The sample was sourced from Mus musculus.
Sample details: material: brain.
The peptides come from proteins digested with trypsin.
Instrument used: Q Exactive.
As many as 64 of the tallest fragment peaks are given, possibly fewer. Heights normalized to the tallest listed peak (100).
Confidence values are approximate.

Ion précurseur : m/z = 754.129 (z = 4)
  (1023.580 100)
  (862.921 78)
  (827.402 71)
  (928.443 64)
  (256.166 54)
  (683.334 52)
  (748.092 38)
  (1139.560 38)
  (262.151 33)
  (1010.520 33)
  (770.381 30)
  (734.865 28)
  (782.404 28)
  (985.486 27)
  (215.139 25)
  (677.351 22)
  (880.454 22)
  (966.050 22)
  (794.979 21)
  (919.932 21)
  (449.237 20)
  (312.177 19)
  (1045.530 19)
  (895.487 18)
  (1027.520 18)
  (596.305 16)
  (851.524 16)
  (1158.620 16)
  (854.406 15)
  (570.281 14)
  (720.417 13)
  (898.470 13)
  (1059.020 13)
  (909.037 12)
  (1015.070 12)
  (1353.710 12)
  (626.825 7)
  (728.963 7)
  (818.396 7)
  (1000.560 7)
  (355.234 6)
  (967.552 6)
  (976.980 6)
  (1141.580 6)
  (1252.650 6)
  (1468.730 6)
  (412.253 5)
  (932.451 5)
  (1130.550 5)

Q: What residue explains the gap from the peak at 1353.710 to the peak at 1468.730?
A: Gap 115.020: aspartate (D), residue mass 115.027.

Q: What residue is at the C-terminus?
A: R (arginine).

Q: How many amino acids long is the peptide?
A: Residue count: 28.

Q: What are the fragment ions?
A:
312.18 y2
449.24 y3
596.31 y4
683.33 y5
782.40 y6
895.49 y7
1010.52 y8
1139.56 y9
570.28 y9(2+)
1252.65 y10
626.83 y10(2+)
1353.71 y11
677.35 y11(2+)
1468.73 y12
734.87 y12(2+)
770.38 y13(2+)
827.40 y14(2+)
862.92 y15(2+)
928.44 y16(2+)
1130.55 y20(2+)
256.17 b3
355.23 b4
412.25 b5
898.47 b10
1045.53 b11
1158.62 b12
818.40 y14-H2O(2+)
854.41 y15-NH3(2+)
919.93 y16-NH3(2+)
880.45 b10-H2O
1027.52 b11-H2O
1141.58 b12-NH3
215.14 int. TL

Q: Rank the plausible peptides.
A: ALAVGLNDGSFLMANADTLEDLVSFHHR (confidence 99%)

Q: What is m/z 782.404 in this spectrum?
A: m/z 782.404: y6, the last 6 residues (VSFHHR), charge 1+.

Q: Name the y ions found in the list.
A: y2, y3, y4, y5, y6, y7, y8, y9, y10, y11, y12, y13, y14, y15, y16 and y20.

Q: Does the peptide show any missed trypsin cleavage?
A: No, none.